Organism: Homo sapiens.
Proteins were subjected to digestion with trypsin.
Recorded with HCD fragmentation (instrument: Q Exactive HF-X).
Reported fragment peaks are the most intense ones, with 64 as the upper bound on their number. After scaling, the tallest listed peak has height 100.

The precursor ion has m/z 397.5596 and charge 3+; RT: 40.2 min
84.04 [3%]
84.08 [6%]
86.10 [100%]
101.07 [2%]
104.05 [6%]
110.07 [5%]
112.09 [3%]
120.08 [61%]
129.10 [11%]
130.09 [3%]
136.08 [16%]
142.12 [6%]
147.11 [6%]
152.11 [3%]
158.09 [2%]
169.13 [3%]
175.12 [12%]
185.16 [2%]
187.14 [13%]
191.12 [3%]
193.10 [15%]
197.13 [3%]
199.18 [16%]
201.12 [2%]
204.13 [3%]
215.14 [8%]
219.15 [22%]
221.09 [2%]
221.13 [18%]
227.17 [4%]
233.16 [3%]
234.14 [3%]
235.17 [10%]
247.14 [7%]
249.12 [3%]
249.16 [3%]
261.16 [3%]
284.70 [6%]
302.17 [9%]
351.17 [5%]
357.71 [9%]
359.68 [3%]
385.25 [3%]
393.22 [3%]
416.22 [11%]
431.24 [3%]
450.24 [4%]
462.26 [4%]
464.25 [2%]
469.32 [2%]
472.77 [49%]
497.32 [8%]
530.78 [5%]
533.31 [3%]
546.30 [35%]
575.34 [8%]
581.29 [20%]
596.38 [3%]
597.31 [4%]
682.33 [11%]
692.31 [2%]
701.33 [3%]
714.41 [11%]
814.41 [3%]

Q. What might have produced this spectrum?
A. VFLLDRGNTR, 99%

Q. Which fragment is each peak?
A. 86.10 (imm. L/I) | 112.09 (imm. R-NH3) | 120.08 (imm. F) | 158.09 (y1-NH3) | 175.12 (y1) | 199.18 (int. LL-CO) | 219.15 (a2) | 227.17 (int. LL) | 247.14 (b2) | 302.17 (y5++) | 351.17 (y6-NH3++) | 359.68 (y6++) | 416.22 (y7++) | 464.25 (y8-NH3++) | 472.77 (y8++) | 546.30 (y9++) | 701.33 (y6-NH3) | 814.41 (y7-NH3)